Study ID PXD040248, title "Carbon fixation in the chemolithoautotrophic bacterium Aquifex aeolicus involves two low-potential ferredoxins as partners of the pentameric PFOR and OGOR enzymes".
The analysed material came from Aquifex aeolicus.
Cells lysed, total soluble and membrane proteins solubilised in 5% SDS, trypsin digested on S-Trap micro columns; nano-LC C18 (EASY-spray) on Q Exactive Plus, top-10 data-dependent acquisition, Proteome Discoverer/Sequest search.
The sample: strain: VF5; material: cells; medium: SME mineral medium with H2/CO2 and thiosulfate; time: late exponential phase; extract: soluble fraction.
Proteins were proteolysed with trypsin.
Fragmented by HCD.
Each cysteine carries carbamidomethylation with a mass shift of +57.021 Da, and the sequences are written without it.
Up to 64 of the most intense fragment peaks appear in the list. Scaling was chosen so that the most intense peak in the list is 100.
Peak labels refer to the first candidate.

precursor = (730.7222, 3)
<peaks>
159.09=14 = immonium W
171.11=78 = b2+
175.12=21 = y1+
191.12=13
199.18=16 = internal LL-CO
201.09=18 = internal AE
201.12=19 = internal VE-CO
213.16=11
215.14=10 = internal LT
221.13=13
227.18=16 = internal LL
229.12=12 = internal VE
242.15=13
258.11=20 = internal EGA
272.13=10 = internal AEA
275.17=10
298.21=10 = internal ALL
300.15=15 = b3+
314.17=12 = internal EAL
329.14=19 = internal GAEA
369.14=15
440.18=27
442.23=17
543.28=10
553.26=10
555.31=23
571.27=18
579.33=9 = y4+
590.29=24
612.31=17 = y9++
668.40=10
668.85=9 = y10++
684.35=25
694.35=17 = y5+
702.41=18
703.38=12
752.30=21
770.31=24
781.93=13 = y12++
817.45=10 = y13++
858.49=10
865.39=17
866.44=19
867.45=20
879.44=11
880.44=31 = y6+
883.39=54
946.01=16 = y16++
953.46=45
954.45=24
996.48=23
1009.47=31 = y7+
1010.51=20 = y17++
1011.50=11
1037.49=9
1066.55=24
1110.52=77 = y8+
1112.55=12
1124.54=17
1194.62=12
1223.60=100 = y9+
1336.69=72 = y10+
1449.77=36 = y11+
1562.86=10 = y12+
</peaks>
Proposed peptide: AVEGAEALLILTEWDEFKR
Certainty: 99%
Calculated monoisotopic mass: 2189.1368 Da | Error: +3.6 ppm | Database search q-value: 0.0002 | Protein match: UDP-glucose 6-dehydrogenase (nsd, O66443) | Residues: 379-397 | Taxon: Aquifex aeolicus
Probable second peptide in the scan: HWDETTLLQISYLWEQK, charge 3, m/z 730.70; its peaks: 275.17 -> y2+ | 590.29 -> y4+ | 703.38 -> y5+ | 770.31 -> b6+ | 866.44 -> y6+ | 883.39 -> b7+ | 996.48 -> b8+ | 1066.55 -> y8+ | 1124.54 -> b9+